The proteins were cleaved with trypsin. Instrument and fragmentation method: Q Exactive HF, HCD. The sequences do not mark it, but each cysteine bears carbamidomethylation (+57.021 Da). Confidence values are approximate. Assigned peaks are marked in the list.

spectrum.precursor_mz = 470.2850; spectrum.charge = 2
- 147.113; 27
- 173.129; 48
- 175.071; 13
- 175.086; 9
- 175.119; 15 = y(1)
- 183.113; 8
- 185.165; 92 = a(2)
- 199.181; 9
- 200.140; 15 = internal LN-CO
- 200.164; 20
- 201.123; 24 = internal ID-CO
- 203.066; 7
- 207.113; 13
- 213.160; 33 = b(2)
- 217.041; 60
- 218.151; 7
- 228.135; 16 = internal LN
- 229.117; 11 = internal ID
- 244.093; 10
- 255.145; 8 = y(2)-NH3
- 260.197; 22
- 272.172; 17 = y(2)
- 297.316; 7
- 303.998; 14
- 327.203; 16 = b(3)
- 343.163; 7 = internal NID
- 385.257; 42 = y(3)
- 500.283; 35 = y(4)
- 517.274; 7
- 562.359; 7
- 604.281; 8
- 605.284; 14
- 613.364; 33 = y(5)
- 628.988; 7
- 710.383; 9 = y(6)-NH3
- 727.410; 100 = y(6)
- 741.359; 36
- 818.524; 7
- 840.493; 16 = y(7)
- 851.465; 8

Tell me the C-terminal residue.
Residue: arginine (R).

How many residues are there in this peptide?
The peptide is 8 residues long.

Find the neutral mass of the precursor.
The value is 938.555 Da, the product of (m/z − 1.00728) and 2.

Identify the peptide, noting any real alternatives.
VLNIDIPR - confident

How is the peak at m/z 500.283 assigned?
Ion: y(4). m/z: 500.283. Corresponds to the last 4 residues (DIPR), charge 1+.